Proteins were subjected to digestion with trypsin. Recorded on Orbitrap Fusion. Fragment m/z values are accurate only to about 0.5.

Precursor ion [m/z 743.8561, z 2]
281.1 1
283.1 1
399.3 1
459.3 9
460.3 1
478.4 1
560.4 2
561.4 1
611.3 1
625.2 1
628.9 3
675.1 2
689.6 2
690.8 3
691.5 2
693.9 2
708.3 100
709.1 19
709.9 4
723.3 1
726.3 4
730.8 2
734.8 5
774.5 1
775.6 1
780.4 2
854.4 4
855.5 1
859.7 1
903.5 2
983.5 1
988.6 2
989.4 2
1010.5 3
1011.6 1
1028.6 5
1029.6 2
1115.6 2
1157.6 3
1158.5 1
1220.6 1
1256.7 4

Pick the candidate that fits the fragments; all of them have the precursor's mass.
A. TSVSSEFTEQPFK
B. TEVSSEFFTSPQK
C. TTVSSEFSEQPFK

(B)
Counting the matched b and y ions gives 0 for A, 10 for B and 1 for C.

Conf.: almost certain
Peak annotations: {"y4+": 459.3, "y5+ +T": 560.4, "y7+ +FF": 854.4, "y10+ +SSE": 1157.6, "y11+ +V": 1256.7, "y11++": 628.9, "b7+": 780.4, "b9+ +FT": 1028.6, "b10+ +S": 1115.6, "b9-H2O+": 1010.5, "prec-H2O++": 734.8, "y4+ isotope": 460.3, "y7+ isotope": 855.5, "b9-H2O+ isotope": 1011.6, "b9+ isotope": 1029.6, "y10+ isotope": 1158.5}